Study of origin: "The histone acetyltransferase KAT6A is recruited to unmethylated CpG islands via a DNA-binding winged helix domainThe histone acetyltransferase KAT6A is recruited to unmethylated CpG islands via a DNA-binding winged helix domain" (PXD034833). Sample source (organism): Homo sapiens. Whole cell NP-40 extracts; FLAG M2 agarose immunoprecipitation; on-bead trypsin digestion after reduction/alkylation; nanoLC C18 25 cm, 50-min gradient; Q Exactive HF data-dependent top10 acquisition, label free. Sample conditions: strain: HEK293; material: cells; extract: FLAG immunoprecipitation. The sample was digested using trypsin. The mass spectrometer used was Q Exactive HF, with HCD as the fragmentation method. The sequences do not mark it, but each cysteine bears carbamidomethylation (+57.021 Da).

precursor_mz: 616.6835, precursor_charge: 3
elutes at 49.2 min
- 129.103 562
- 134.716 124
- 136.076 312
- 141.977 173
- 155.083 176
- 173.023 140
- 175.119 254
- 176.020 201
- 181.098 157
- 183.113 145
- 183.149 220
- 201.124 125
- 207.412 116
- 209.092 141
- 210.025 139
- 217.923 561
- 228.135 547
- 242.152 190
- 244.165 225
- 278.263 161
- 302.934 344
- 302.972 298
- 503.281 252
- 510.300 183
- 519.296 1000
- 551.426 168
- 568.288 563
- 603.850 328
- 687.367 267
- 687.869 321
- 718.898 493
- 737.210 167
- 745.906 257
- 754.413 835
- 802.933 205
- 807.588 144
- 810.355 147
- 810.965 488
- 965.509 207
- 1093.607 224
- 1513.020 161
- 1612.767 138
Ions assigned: 754.413 is y13²⁺, 228.135 is b3, 718.898 is y12²⁺, 810.965 is y14²⁺, 603.850 is y10²⁺, 136.076 is imm Y, 745.906 is y13-NH3²⁺, 175.119 is y1, 1093.607 is y9, 965.509 is y8
First choice: GAVIATELKNNSYKLAR
Probability correct: 0.90
Close rivals: n/a
Modifications: none; Chemical formula: C81H138N24O25; Calculated monoisotopic mass: 1847.0265 Da; Precursor error: +1.2 ppm; Explained intensity: 33%; Backbone bonds with an ion: 7 of 16; Protein: Eukaryotic translation initiation factor 3 subunit D (EIF3D, O15371); Location: 418-434; Organism: Homo sapiens